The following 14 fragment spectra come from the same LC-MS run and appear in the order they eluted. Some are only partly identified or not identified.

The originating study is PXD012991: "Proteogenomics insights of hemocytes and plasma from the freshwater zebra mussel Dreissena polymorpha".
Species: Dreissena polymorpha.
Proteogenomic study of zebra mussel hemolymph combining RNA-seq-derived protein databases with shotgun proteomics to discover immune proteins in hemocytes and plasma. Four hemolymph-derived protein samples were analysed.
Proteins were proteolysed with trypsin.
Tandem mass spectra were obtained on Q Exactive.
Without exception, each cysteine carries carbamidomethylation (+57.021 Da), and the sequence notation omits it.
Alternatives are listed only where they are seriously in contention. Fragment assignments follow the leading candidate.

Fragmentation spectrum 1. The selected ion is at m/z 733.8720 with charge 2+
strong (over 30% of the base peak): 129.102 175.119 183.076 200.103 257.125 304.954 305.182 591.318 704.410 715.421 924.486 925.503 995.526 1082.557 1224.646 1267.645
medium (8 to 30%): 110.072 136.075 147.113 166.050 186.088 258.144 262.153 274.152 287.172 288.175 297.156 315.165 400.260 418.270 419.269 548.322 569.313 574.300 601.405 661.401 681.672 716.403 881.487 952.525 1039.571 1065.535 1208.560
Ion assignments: {"136.08": "imm(Y)", "175.12": "y1", "183.08": "b2-NH3", "186.09": "int QG", "200.10": "b2", "257.13": "b3", "262.15": "y2", "574.30": "y5-NH3", "591.32": "y5", "704.41": "y6", "924.49": "y8", "995.53": "y9", "1065.54": "y10-NH3", "1082.56": "y10", "1267.65": "y12"}
Candidate: AQGQSAGYIGTK[Carbamyl]SR (0.90)
Error: +1.4 ppm; Cleavages seen: 9 of 13; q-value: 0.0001; Order not shown by the fragments: A1-Q2, G7-Y8, G10-K12

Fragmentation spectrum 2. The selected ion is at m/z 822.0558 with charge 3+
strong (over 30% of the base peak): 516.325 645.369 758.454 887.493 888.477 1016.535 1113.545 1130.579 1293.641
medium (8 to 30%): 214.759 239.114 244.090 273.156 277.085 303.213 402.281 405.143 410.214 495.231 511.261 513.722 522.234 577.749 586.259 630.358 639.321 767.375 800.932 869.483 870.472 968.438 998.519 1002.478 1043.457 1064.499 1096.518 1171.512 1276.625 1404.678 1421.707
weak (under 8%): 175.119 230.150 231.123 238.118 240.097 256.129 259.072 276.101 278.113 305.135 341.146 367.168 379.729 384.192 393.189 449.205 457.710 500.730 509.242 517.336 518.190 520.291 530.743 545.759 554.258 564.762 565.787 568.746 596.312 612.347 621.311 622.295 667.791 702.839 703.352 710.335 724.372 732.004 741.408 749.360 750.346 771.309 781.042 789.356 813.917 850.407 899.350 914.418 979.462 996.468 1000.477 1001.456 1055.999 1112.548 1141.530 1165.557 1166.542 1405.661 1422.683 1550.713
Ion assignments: {"239.11": "int HT", "244.09": "int NE", "256.13": "b2-NH3", "259.07": "int M[Oxidation]E-H2O", "273.16": "b2", "276.10": "int QM[Oxidation]", "277.09": "int M[Oxidation]E", "278.11": "int YN", "303.21": "y2", "379.73": "y6^2", "384.19": "b6^2", "393.19": "b3-NH3", "402.28": "y3", "405.14": "int QM[Oxidation]E", "410.21": "b3", "457.71": "b7^2", "495.23": "int HTQQ", "511.26": "b4", "513.72": "b8-NH3^2", "516.33": "y4", "522.23": "b8^2", "565.79": "y9^2", "577.75": "b9-NH3^2", "586.26": "b9^2", "621.31": "b5-H2O", "622.30": "b5-NH3", "639.32": "b5", "645.37": "y5", "667.79": "b10^2", "702.84": "y11-NH3^2", "749.36": "b6-H2O", "750.35": "b6-NH3", "758.45": "y6", "767.38": "b6", "869.48": "y7-H2O", "870.47": "y7-NH3", "887.49": "y7", "914.42": "b7", "968.44": "y15-H2O^2", "979.46": "b8-CH4SO", "998.52": "y8-H2O", "1016.54": "y8", "1043.46": "b8", "1113.55": "y9-NH3", "1130.58": "y9", "1171.51": "b9", "1276.63": "y10-NH3", "1293.64": "y10", "1404.68": "y11-NH3", "1421.71": "y11"}
Candidate: TK[Carbamyl]HTQQM[Oxidation]EQYNEELENVRK (0.70); or [Carbamyl]-TKHTQQM[Oxidation]EQYNEELENVRK (0.20)

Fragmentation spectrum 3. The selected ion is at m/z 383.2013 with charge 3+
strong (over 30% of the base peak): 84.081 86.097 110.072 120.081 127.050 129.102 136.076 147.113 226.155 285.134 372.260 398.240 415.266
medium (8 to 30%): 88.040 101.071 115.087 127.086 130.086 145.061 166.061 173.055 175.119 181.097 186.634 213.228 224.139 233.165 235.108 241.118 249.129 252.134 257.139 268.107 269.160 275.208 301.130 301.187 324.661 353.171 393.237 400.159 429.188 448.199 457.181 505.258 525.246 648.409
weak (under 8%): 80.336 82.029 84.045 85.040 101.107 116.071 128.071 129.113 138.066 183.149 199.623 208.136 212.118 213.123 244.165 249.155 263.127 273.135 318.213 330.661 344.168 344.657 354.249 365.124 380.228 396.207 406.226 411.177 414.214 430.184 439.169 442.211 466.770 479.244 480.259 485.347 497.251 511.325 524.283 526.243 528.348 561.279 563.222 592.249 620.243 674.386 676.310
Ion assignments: {"84.08": "imm(K-NH3)", "86.10": "imm(L/I)", "88.04": "imm(D)", "101.11": "imm(K)", "110.07": "imm(H)", "120.08": "imm(F)", "129.10": "y1-H2O", "130.09": "y1-NH3", "136.08": "imm(Y)", "145.06": "a2", "147.11": "y1", "173.06": "b2", "199.62": "y3-NH3^2", "208.14": "y3^2", "301.19": "y2-NH3", "318.21": "y2", "398.24": "y3-NH3", "400.16": "int DFH", "406.23": "y6-NH3^2", "414.21": "int HYL", "415.27": "y3", "429.19": "a4", "439.17": "b4-H2O", "448.20": "int FHY", "457.18": "b4", "511.33": "y4-NH3", "528.35": "y4", "561.28": "int FHYL", "563.22": "int DFHY", "592.25": "a5", "620.24": "b5", "674.39": "y5-NH3"}
Candidate: GDFHYLPK[Carbamyl]K (0.90)
Error: -0.1 ppm; Cleavages seen: 6 of 8; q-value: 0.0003; Protein match: phosphoenolpyruvate carboxykinase (GTP) (DPMN_174514, A0A9D4E6I1); Taxon: Dreissena polymorpha; Order not shown by the fragments: G1-D2, F3-H4

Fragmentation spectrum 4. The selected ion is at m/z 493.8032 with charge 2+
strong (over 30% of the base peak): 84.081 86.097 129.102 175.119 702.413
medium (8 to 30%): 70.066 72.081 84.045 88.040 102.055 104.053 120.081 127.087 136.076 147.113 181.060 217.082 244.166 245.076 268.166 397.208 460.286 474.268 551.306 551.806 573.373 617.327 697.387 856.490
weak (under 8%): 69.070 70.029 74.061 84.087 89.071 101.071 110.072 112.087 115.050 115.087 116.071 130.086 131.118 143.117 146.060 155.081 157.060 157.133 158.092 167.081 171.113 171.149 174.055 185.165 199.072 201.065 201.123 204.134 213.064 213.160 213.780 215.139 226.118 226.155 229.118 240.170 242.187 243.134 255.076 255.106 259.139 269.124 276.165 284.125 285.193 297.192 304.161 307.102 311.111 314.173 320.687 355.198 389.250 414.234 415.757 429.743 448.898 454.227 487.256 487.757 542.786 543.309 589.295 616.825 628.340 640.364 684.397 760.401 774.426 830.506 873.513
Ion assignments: {"74.06": "imm(T)", "84.05": "imm(E-H2O)", "86.10": "imm(L/I)", "102.06": "imm(E)", "112.09": "imm(R-NH3)", "158.09": "y1-NH3", "175.12": "y1", "259.14": "y2-NH3", "268.17": "b2-NH3", "276.17": "y2", "285.19": "b2", "314.17": "int ELA", "389.25": "y3", "397.21": "b3-NH3", "414.23": "b3", "460.29": "y4", "573.37": "y5", "684.40": "y6-H2O", "702.41": "y6", "856.49": "y7-NH3", "873.51": "y7"}
Candidate: IK[Carbamyl]ELAITR (0.80); or [Carbamyl]-IKELAITR (0.10)

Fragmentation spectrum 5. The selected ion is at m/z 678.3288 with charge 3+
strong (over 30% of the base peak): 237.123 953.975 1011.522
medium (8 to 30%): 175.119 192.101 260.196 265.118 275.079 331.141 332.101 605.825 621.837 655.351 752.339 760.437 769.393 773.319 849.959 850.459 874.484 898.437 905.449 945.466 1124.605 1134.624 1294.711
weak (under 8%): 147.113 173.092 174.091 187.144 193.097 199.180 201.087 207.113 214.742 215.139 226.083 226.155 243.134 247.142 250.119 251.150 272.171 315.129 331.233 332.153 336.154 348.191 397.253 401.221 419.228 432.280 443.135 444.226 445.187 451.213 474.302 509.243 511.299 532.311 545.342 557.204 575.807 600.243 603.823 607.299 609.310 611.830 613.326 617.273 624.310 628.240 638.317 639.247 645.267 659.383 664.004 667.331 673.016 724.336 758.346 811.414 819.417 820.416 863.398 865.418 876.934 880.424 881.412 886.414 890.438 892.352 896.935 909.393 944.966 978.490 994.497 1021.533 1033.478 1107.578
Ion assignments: {"147.11": "y1", "237.12": "a2", "260.20": "y2", "265.12": "b2", "315.13": "int AEN", "331.14": "int CGL", "332.10": "int NCG", "336.15": "b3", "397.25": "y3", "444.23": "int CGLI", "445.19": "int NCGL", "511.30": "y4", "655.35": "y6", "769.39": "y7", "880.42": "y8-H2O", "881.41": "y8-NH3", "892.35": "b8-NH3", "898.44": "y8", "994.50": "y9-NH3", "1011.52": "y9", "1107.58": "y10-NH3", "1124.61": "y10", "1294.71": "y12"}
Candidate: TYAENCGLIIENGSNHLK (0.75)

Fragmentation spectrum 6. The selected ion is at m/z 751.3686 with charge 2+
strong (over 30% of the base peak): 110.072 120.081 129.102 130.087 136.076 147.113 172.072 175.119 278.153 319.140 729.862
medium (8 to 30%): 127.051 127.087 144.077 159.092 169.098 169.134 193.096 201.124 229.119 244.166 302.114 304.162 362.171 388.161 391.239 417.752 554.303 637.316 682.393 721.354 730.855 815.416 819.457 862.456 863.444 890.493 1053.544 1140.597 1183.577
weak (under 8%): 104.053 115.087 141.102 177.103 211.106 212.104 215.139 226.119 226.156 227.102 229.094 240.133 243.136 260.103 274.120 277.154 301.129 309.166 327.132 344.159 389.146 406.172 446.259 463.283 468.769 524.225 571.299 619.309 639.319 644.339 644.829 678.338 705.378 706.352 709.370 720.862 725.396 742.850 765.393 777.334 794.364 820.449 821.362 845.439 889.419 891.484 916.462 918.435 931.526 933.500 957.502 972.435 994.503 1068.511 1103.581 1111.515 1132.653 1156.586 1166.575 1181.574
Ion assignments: {"104.05": "imm(M)", "110.07": "imm(H)", "120.08": "imm(F)", "129.10": "y1-H2O", "130.09": "y1-NH3", "136.08": "imm(Y)", "144.08": "a2", "147.11": "y1", "172.07": "b2", "277.15": "int YL", "278.15": "y2", "301.13": "b3-H2O", "302.11": "b3-NH3", "309.17": "int HK[Carbamyl]", "319.14": "b3", "388.16": "b4-H2O", "389.15": "b4-NH3", "391.24": "y3", "406.17": "b4", "554.30": "y4", "725.40": "y5", "742.85": "precursor-NH3^2", "777.33": "b7", "845.44": "y6-NH3", "862.46": "y6", "916.46": "y7-NH3", "933.50": "y7", "1166.58": "y9-NH3"}
Candidate: NGFSYAHK[Carbamyl]YLMK (0.90)
Error: +2.8 ppm; Cleavages seen: 10 of 11; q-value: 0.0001; Protein match: Actin-modulator (DPMN_004108, A0A9D4RVD9); Taxon: Dreissena polymorpha; Order not shown by the fragments: N1-G2

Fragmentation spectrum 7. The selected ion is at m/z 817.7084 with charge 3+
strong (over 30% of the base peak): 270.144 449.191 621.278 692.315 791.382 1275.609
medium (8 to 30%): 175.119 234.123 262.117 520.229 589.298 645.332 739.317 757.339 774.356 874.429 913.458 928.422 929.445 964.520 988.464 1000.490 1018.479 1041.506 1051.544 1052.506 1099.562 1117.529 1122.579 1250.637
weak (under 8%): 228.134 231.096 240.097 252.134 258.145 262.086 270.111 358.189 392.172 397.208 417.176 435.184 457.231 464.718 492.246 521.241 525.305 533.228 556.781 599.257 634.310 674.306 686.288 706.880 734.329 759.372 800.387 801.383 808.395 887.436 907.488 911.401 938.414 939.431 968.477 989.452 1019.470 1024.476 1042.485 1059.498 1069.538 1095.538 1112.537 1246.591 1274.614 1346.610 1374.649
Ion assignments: {"175.12": "y1", "234.12": "a2", "262.09": "int NM[Oxidation]", "262.12": "b2", "392.17": "y3", "449.19": "y4", "464.72": "b8^2", "520.23": "y5", "556.78": "b10^2", "599.26": "b5", "621.28": "y6", "674.31": "y7-H2O", "686.29": "b6", "692.32": "y7", "739.32": "b7-H2O", "774.36": "y8-NH3", "791.38": "y8", "911.40": "b8-NH3", "928.42": "b8", "938.41": "y9", "988.46": "y10-CH4SO", "1024.48": "b9-NH3", "1041.51": "b9", "1059.50": "y11-CH4SO", "1112.54": "b10", "1346.61": "y14-CH4SO"}
Candidate: NFEAHSAK[Carbamyl]LADTANM[Oxidation]VATAGGCR (0.90)
Error: -1.4 ppm; Cleavages seen: 14 of 22; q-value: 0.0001; Protein match: Vinculin (DPMN_012852, A0A9D4N7T8); Taxon: Dreissena polymorpha; Order not shown by the fragments: N1-F2, E3-H5, A7-K8, D11-N14, G21-C22

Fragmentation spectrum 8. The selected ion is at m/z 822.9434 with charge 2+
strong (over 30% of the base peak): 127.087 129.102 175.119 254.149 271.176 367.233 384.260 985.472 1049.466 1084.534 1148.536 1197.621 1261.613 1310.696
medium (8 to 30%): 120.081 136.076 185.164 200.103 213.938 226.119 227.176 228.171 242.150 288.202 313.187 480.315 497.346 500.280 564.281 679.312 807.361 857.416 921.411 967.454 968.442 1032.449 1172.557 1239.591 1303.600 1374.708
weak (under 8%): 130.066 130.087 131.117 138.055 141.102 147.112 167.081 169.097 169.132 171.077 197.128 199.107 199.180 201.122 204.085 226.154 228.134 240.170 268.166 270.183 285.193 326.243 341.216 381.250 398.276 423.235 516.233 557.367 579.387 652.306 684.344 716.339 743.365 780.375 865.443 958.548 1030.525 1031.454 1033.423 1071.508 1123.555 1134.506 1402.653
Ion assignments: {"175.12": "y1", "199.18": "int LL-CO", "227.18": "int LL", "228.13": "int VQ", "254.15": "b2-NH3", "271.18": "b2", "285.19": "int K[Carbamyl]L", "288.20": "y2", "326.24": "int LLV", "341.22": "int LVQ", "367.23": "b3-NH3", "384.26": "b3", "398.28": "int K[Carbamyl]LL", "480.32": "b4-NH3", "497.35": "b4", "500.28": "y4-CH4SO", "516.23": "y8-H2O^2", "564.28": "y4", "579.39": "b5-NH3", "679.31": "y5", "743.37": "y6-CH4SO", "807.36": "y6", "857.42": "y7-CH4SO", "921.41": "y7", "985.47": "y8-CH4SO", "1031.45": "y8-H2O", "1032.45": "y8-NH3", "1049.47": "y8", "1084.53": "y9-CH4SO", "1148.54": "y9", "1197.62": "y10-CH4SO", "1261.61": "y10", "1374.71": "y11"}
Candidate: VK[Carbamyl]LLVQNQDEM[Oxidation]IR (0.80); or [Carbamyl]-VKLLVQNQDEM[Oxidation]IR (0.05)
Protein match: ADP/ATP translocase (DPMN_023716, A0A9D4RBM8); Taxon: Dreissena polymorpha

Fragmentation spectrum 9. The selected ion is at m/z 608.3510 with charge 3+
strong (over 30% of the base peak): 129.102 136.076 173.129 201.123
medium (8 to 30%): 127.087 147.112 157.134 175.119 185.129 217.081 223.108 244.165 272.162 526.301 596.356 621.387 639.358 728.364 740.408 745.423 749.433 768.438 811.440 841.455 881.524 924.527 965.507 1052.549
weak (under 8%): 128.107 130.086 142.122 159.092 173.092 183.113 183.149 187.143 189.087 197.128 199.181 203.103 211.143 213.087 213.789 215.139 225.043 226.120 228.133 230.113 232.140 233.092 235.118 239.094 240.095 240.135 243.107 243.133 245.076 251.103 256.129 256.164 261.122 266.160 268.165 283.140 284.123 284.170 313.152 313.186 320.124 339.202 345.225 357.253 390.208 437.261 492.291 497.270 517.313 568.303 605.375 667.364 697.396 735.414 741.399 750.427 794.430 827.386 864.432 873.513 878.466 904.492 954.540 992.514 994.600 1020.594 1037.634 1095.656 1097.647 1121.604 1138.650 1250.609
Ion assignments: no ion series assigned
Candidate: none found

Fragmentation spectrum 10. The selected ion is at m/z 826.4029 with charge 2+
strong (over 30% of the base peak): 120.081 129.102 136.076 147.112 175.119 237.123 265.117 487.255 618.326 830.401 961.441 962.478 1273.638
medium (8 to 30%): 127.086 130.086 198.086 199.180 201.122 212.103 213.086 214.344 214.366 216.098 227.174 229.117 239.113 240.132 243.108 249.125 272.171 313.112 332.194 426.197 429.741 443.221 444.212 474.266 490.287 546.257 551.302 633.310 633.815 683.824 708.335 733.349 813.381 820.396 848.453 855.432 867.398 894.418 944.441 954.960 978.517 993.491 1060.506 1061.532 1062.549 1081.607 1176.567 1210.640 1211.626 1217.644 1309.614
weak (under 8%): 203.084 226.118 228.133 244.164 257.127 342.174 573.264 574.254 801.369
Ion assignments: {"120.08": "imm(F)", "129.10": "y1-H2O", "130.09": "y1-NH3", "147.11": "y1", "201.12": "a2", "229.12": "b2", "332.19": "y3", "426.20": "b4-H2O", "443.22": "y4-NH3", "444.21": "b4", "573.26": "b5-H2O", "574.25": "b5-NH3", "618.33": "y6", "733.35": "y7", "813.38": "y8-NH3", "830.40": "y8", "961.44": "y9", "1060.51": "y10"}
Candidate: LDNTFVMPDSAQNAK isolated at M+1 (0.90)
Cleavages seen: 9 of 14; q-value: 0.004; Protein match: Uncharacterized protein (DPMN_029014, A0A9D4REV8); Taxon: Dreissena polymorpha; Order not shown by the fragments: L1-D2, N3-T4, S10-Q12, N13-A14

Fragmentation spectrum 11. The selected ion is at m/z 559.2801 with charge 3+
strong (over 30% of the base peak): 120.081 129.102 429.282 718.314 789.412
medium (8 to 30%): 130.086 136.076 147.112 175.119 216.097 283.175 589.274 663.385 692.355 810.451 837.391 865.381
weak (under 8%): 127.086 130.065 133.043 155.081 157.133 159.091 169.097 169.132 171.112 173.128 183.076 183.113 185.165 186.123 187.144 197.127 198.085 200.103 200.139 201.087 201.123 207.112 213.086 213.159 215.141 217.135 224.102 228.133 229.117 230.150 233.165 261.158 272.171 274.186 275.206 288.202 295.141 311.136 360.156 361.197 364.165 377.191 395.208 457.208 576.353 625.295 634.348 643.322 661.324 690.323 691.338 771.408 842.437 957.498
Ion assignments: {"120.08": "imm(F)", "127.09": "int GP-CO", "129.10": "y1-H2O", "130.09": "y1-NH3", "136.08": "imm(Y)", "147.11": "y1", "155.08": "int GP", "186.12": "int GK", "213.09": "int PD", "215.14": "y4^2", "229.12": "b4-NH3^2", "275.21": "y2", "283.18": "int PGK", "295.14": "b5^2", "377.19": "b3", "429.28": "y4", "576.35": "y5", "589.27": "b5", "663.39": "y6", "690.32": "a6", "718.31": "b6", "810.45": "y7", "837.39": "a7", "865.38": "b7"}
Candidate: RYGPDEFFSFPGKK isolated at M+1 (0.99)
Cleavages seen: 9 of 13; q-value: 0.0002; Protein match: Neurobeachin (DPMN_159524, A0A9D4IQR6); Taxon: Dreissena polymorpha; Order not shown by the fragments: R1-G3, P4-D5, P11-G12

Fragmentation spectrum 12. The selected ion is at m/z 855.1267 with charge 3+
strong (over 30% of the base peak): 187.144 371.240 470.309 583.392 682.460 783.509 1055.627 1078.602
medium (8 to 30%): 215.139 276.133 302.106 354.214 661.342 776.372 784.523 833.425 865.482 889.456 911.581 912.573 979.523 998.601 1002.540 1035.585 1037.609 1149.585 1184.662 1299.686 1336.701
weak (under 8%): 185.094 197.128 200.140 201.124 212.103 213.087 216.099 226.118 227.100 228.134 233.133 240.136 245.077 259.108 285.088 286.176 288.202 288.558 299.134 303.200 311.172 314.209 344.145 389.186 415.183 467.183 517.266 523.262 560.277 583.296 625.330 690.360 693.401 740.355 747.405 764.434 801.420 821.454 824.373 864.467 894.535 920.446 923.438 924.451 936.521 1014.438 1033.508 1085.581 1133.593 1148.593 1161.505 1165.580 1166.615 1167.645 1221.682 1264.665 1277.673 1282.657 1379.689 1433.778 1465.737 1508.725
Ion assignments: {"187.14": "a2", "197.13": "b2-H2O", "201.12": "int TV", "215.14": "b2", "216.10": "int SQ", "245.08": "int DE", "286.18": "b3", "314.21": "int TVI", "354.21": "y3-NH3", "371.24": "y3", "470.31": "y4", "583.39": "y5", "682.46": "y6", "690.36": "b13^2", "693.40": "b6", "747.41": "b7-NH3", "764.43": "b7", "783.51": "y7", "865.48": "b8", "894.54": "y8-NH3", "911.58": "y8", "979.52": "b10", "998.60": "y9", "1037.61": "y10-H2O", "1055.63": "y10", "1078.60": "b11", "1166.62": "y22-NH3^2", "1167.65": "y11-NH3", "1184.66": "y11", "1264.67": "b12", "1282.66": "y12-NH3", "1299.69": "y12", "1379.69": "b13", "1508.73": "b14"}
Candidate: TIAK[Carbamyl]VHATGGVWDEGSQTVIVPVR (0.90)
Error: +1.1 ppm; Cleavages seen: 17 of 23; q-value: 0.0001; Protein match: C1q domain-containing protein (DPMN_087545, A0A9D4KSK7); Taxon: Dreissena polymorpha; Order not shown by the fragments: T1-I2, K4-H6, P22-R24

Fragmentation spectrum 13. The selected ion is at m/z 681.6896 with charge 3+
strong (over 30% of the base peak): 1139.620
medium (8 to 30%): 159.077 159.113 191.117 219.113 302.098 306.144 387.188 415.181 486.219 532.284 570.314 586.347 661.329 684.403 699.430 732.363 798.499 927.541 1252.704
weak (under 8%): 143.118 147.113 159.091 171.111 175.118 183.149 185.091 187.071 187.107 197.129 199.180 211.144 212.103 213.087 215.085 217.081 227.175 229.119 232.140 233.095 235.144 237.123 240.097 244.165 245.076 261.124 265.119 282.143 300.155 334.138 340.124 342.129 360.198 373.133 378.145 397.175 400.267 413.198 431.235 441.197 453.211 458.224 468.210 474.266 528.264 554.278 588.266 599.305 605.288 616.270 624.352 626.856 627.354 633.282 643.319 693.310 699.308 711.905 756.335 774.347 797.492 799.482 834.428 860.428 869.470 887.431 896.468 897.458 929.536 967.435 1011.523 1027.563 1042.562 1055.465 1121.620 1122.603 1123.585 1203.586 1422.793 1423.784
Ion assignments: {"175.12": "y1", "232.14": "y2", "340.12": "b3", "453.21": "b4", "474.27": "y4", "616.27": "b5", "684.40": "y6", "699.31": "b6-H2O", "756.34": "b7-H2O", "774.35": "b7", "797.49": "y7", "798.50": "y7 iso1", "887.43": "b8", "897.46": "b16-NH3^2", "1027.56": "y9"}
Candidate: DSHIYTGIQTEIPLLEGR isolated at M+1 (0.90)
Cleavages seen: 11 of 17; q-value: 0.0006; Protein match: Uncharacterized protein (DPMN_117991, A0A9D4GG25); Taxon: Dreissena polymorpha; Order not shown by the fragments: D1-H3, T6-G7, T10-E11, P13-L14, L15-E16

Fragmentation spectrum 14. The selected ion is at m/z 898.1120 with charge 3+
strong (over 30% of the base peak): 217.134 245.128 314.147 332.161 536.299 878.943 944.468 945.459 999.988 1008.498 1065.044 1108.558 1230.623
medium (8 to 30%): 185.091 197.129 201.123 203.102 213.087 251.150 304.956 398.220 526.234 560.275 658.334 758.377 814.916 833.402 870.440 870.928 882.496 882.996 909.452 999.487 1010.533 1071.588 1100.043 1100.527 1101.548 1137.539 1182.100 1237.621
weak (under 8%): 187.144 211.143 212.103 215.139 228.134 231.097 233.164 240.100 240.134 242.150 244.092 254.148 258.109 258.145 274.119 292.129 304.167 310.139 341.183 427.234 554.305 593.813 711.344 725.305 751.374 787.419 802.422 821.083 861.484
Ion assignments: {"201.12": "int SI", "203.10": "a2", "213.09": "b2-H2O", "217.13": "int PF-CO", "231.10": "b2", "240.10": "int EQ-H2O", "242.15": "int IQ", "245.13": "int PF", "258.11": "int EQ", "304.17": "y2", "310.14": "b3-H2O", "332.16": "int PFS", "536.30": "y9^2", "560.28": "y5", "593.81": "y10^2", "658.33": "y11^2", "758.38": "y13^2", "814.92": "y14^2", "870.44": "y15-NH3^2", "878.94": "y15^2", "944.47": "y16^2", "999.49": "y17-H2O^2", "999.99": "y17-NH3^2", "1008.50": "y17^2", "1065.04": "y18^2", "1071.59": "y9", "1100.04": "y19-NH3^2", "1108.56": "y19^2", "1182.10": "y20^2", "1230.62": "y21^2"}
Candidate: ETPFSIQMQIAEEDLRLEQGAER isolated at M+2 (0.99)
Cleavages seen: 14 of 22; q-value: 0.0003; Protein match: EF-hand domain-containing protein (DPMN_031890, A0A9D4RIF1); Taxon: Dreissena polymorpha; Order not shown by the fragments: E1-T2, A11-E12, L15-E18, Q19-A21, E22-R23